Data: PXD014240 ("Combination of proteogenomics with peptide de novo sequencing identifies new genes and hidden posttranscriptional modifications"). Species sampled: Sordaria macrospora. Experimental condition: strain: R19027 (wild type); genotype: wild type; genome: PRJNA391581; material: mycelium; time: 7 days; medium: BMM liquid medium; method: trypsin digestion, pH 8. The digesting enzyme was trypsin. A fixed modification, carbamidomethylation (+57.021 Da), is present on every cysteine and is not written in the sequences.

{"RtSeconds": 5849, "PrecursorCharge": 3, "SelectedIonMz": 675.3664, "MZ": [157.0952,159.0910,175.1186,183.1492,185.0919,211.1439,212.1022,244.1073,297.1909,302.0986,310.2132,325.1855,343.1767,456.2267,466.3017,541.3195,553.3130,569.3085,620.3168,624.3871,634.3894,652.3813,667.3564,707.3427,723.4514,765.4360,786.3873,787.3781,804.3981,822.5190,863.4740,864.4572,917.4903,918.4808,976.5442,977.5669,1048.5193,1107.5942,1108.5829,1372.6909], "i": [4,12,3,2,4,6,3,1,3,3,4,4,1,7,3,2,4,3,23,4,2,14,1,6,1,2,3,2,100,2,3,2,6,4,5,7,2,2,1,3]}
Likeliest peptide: VGWPLVPGGLMLPSPNAYR, 0.99
Monoisotopic mass: 2023.0713 Da; Mass error: +3.0 ppm; Matched intensity: 87%; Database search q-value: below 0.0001; Protein: 2,2-dialkylglycine decarboxylase (SMACR_07315, A0A8S8ZDS0); Residues: 222-240; Protein's organism: Sordaria macrospora; Neutral mass: 2023.077 Da
Peak annotations:
  804.3981 y7
  620.3168 y5
  652.3813 b6
  159.0910 imm W
  456.2267 int. PGGLM
  211.1439 int. PL
  707.3427 y6
  917.4903 y8
  976.5442 b10
  325.1855 int. PGGL
  624.3871 a6
  310.2132 int. PLV
  185.0919 int. PS
  157.0952 b2
  553.3130 b5
  1372.6909 y13
  212.1022 int. PN
  569.3085 int. PGGLML
  786.3873 y7-H2O
  863.4740 b9
  175.1186 y1
  1048.5193 y9
  1107.5942 b11
  787.3781 y7-NH3
  183.1492 int. PL-CO
  343.1767 b3
  244.1073 int. GW